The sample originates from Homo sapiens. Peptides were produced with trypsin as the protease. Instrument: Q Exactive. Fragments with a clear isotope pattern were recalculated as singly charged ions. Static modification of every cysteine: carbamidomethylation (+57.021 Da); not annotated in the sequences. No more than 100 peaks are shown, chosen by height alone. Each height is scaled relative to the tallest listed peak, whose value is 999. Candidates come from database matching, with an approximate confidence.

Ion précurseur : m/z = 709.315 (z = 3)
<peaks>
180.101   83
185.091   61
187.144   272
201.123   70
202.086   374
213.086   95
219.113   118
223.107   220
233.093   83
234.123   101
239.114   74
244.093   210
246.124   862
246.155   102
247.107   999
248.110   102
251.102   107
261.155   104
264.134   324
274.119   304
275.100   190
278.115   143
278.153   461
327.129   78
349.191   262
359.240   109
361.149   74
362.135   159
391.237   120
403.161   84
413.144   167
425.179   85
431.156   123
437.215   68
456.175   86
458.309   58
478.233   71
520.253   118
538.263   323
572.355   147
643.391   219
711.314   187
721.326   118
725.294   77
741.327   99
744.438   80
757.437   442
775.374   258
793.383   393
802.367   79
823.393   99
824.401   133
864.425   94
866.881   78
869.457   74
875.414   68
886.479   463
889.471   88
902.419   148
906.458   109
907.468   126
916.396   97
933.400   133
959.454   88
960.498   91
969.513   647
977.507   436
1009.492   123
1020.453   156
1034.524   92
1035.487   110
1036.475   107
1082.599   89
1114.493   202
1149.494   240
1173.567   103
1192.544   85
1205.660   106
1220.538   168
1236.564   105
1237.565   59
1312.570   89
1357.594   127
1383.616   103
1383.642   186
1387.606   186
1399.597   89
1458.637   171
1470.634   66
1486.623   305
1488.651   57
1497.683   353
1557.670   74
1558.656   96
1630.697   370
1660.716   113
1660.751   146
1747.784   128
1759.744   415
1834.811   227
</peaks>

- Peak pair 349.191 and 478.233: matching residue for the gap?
  Taking the difference yields 129.042, in agreement with glutamate (E), residue mass 129.043.

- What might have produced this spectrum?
  QYSSYNFFRPDNEEAMK
Certainty: secure

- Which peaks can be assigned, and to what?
  a2 = 264.134, b2-H2O = 274.119, b2-NH3 = 275.100, y2 = 278.153, internal PDN = 327.129, y3 = 349.191, b3-H2O = 361.149, b3-NH3 = 362.135, internal PDNE = 456.175, y4 = 478.233, y6 = 721.326, b6-H2O = 725.294, b15-NH3²⁺ = 916.396, y8 = 933.400, y10 = 1236.564, y10+i = 1237.565, y11 = 1383.642, b11-H2O = 1387.606, y12 = 1497.683, b13-H2O = 1630.697, y13 = 1660.751, y14 = 1747.784, b14-H2O = 1759.744, y15 = 1834.811

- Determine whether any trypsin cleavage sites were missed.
  No, none.

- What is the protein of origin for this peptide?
  6-phosphofructo-2-kinase/fructose-2,6-bisphosphatase 3 (PFKFB3, Q16875), residues 81 to 97.

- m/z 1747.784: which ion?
  The ion y14 gives the peak at m/z 1747.784; it corresponds to the last 14 residues (SYNFFRPDNEEAMK), charge 1+.

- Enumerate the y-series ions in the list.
  y2, y3, y4, y6, y8, y10, y11, y12, y13, y14 and y15.